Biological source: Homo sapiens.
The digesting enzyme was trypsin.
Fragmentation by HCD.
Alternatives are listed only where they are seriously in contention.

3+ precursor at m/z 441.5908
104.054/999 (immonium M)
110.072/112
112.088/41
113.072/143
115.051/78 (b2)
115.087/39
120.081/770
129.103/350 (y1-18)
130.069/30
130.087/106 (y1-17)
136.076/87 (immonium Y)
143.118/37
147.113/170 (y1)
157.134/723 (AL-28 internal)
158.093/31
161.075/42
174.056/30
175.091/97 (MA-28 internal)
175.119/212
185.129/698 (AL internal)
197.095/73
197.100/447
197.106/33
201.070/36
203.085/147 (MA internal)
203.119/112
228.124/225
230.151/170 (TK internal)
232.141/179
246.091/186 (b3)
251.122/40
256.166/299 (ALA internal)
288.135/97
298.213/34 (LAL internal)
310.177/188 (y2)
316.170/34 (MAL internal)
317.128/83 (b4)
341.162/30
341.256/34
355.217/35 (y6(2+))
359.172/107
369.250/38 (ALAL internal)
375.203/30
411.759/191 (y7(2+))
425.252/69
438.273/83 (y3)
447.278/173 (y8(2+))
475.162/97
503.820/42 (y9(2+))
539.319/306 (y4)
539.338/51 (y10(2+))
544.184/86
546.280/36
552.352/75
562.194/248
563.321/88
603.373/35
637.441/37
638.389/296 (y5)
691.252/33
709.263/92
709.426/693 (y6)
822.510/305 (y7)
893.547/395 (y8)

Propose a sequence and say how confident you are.
GGMALALAVTKYK
Estimated probability: 0.99

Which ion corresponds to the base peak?
m/z 104.054: immonium M, the immonium ion of methionine.

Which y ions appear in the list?
y1, y2, y3, y4, y5, y6, y7, y8, y9 and y10.